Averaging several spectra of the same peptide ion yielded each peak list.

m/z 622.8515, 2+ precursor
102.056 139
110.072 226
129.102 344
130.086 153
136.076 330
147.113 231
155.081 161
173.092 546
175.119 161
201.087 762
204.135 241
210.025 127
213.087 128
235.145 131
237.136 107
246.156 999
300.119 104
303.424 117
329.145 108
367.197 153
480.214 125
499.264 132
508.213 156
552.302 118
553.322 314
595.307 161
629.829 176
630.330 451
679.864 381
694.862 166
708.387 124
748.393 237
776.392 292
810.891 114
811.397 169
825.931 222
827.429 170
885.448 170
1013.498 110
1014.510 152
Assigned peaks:
129.102,y1-H2O
130.086,y1-NH3
147.113,y1
329.145,b4
Top hit: AAADIASRVSGVK
Certainty: low, 60%
Lower-ranked matches: none in contention

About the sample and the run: The biological source of the sample is Escherichia coli. The data were collected using HCD fragmentation.